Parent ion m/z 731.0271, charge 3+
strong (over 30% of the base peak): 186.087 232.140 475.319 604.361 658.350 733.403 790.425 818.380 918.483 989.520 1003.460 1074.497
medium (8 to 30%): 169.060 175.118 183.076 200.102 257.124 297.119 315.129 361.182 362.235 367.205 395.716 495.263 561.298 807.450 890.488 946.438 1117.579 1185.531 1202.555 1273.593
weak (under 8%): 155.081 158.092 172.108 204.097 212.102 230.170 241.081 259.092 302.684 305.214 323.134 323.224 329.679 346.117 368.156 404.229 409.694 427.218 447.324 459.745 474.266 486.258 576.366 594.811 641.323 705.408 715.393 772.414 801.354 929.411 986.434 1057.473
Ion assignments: y1 +R = 175.118 | y2 +G = 232.140 | y3 +E = 361.182 | y4 +L = 474.266 | y5 +S = 561.298 | y6 +P = 658.350 | y6²⁺ = 329.679 | y7 +C[Carbamidomethyl] = 818.380 | y7²⁺ = 409.694 | y8 +Q = 946.438 | y9 +G = 1003.460 | y10 +A = 1074.497 | y11 +Q = 1202.555 | y12 +A = 1273.593 | b1 +[TMTpro]-G = 362.235 | b2 +L = 475.319 | b3 +E = 604.361 | b4 +E = 733.403 | b5 +G = 790.425 | b6 +Q = 918.483 | b7 +A = 989.520 | b8 +Q = 1117.579 | y1-NH3 = 158.092 | y6-NH3 = 641.323 | y7-NH3 = 801.354 | y8-NH3 = 929.411 | y9-NH3 = 986.434 | y10-NH3 = 1057.473 | y11-NH3 = 1185.531 | b4-H2O = 715.393 | b5-H2O = 772.414 | a2 = 447.324 | a3 = 576.366 | a4 = 705.408 | a6 = 890.488 | int(QA-CO) = 172.108 | int(GQ) = 186.087 | int(QA) = 200.102 | int(EE-H2O) = 241.081 | int(GQA) = 257.124 | int(EE) = 259.092 | int(EGQ-H2O) = 297.119 | int(EGQ) = 315.129 | int(GQC[Carbamidomethyl]) = 346.117 | int(PSLE) = 427.218 | intact tag = 305.214
Matches:
  [TMTpro]-GLEEGQAQAGQC[Carbamidomethyl]PSLEGR	99%
PTMs: a TMTpro tag on the N-terminus and carbamidomethylation on C12; Calculated monoisotopic mass: 2190.0660 Da; Mass error: -3.0 ppm; Share of listed intensity explained: 87%; Bond coverage: 17 of 17; From protein: EMILIN-1 (EMILIN1, Q9Y6C2); Residues: 709-726

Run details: Biological source: Homo sapiens. For digestion, trypsin was used. Data were collected with HCD fragmentation on Orbitrap Exploris 480.